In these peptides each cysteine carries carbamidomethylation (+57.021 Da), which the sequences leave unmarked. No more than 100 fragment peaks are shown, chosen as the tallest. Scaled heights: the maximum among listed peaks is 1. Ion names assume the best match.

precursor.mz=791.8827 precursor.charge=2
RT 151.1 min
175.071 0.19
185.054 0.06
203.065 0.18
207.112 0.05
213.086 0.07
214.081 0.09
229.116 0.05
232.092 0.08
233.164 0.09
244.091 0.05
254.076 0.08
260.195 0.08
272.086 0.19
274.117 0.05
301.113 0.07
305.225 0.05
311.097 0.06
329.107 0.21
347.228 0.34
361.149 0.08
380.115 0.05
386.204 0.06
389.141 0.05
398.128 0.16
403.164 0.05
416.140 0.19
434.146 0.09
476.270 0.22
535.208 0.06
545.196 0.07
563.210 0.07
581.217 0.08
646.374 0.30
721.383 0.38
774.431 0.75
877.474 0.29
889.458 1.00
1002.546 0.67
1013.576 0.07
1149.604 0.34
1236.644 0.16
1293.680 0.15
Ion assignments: [(260.195, "y2 +LK"), (347.228, "y3 +S"), (476.270, "y4 +E"), (646.374, "y6 +GL"), (774.431, "y8 +GA"), (889.458, "y9 +D"), (1002.546, "y10 +I"), (1149.604, "y11 +F"), (1236.644, "y12 +S"), (203.065, "b2 +DS"), (434.146, "b5 +SGS"), (581.217, "b6 +F"), (185.054, "b2-H2O"), (272.086, "b3-H2O"), (329.107, "b4-H2O"), (416.140, "b5-H2O"), (563.210, "b6-H2O"), (175.071, "a2"), (214.081, "internal SSG-H2O"), (229.116, "internal ID"), (232.092, "internal SSG"), (244.091, "internal DGA"), (301.113, "internal DGAG")]
Possible sequences: {"DSSGSFIDGAGLESLK": "99%"}
Modifications: none
Monoisotopic mass: 1581.7522 Da
Mass error: -0.9 ppm
Intensity explained: 74%
Bond coverage: 10 of 15
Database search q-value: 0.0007
Precursor neutral mass: 1581.751 Da
Order not fixed by the main ion series: D1-S2, S3-G4, G9-A10, G11-L12, L15-K16

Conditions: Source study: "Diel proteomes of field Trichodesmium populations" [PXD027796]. Experimental condition: organism: Trichodesmium; material: colonies of mixed morphology; setting: open ocean surface, subtropical Atlantic; extract: SDS protein extract, tryptic digest. Cleaved with trypsin. The data come from Q Exactive HF.